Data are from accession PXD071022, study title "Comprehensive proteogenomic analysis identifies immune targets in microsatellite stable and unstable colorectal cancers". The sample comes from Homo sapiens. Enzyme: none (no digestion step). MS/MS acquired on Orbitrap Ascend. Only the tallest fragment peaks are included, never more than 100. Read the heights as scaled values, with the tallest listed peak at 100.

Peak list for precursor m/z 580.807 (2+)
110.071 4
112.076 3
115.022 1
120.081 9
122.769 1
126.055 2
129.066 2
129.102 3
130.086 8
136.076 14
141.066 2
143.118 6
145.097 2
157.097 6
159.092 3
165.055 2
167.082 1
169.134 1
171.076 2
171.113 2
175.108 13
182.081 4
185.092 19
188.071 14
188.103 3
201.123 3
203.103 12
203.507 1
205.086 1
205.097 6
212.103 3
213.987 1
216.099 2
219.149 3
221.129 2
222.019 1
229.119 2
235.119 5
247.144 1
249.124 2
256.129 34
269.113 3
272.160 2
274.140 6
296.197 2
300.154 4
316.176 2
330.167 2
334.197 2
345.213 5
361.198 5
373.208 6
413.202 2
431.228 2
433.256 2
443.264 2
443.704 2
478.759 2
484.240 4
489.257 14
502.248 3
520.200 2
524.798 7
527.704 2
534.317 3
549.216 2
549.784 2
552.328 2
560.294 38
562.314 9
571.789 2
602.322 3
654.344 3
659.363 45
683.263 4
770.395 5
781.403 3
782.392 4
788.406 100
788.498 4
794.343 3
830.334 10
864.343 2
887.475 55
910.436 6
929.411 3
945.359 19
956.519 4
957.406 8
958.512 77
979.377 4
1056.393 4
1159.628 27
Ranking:
* TTAVEVAQRW (secure)
Cleavages seen: 8 of 9
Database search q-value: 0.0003
Protein's organism: Homo sapiens
Observed mass: 1159.599 Da
Order not fixed by the main ion series: none
Explained peaks: int. AV-CO at 143.118 | imm(W) at 159.092 | int. AV at 171.113 | a2 at 175.108 | b2-H2O at 185.092 | int. VE-CO at 201.123 | b2 at 203.103 | y1 at 205.097 | int. VE at 229.119 | b3-H2O at 256.129 | int. TAV at 272.160 | b3 at 274.140 | int. AVE at 300.154 | a4 at 345.213 | y2 at 361.198 | b4 at 373.208 | b9++ at 478.759 | b5-H2O at 484.240 | y3 at 489.257 | b5 at 502.248 | y4 at 560.294 | b7-H2O at 654.344 | y5 at 659.363 | y6-H2O at 770.395 | y6 at 788.406 | y7 at 887.475 | b9 at 956.519 | y8 at 958.512